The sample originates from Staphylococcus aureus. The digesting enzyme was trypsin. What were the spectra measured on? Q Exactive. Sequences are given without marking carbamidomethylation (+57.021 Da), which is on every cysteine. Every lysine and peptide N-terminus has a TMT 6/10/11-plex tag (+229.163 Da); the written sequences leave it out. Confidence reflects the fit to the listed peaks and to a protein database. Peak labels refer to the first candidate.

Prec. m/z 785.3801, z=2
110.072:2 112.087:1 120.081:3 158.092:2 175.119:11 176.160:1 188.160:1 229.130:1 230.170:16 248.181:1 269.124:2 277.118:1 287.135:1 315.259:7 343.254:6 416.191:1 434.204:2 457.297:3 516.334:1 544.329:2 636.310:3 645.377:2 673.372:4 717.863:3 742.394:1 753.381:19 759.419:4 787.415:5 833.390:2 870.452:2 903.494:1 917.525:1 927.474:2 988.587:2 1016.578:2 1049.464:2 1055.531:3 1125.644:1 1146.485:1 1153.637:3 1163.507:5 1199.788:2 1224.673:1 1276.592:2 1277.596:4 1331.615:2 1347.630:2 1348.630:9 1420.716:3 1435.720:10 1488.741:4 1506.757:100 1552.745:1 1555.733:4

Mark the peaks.
175.119 is y1 +R | 636.310 is y5 | 343.254 is b1 +I | 457.297 is b2 +N | 544.329 is b3 +S | 673.372 is b4 +E | 787.415 is b5 +N | 158.092 is y1-17 | 287.135 is y2-17 | 434.204 is y3-17 | 833.390 is y7-64 | 1049.464 is y9-64 | 1163.507 is y10-64 | 870.452 is b6-64 | 927.474 is b7-64 | 1055.531 is b8-64 | 315.259 is a1 | 516.334 is a3 | 645.377 is a4 | 759.419 is a5 | 753.381 is p-64(2+) | 112.087 is immonium R-17 | 120.081 is immonium F | 230.170 is whole tag

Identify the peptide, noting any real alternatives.
INSENM[Oxidation]GQFER
Match confidence: near certain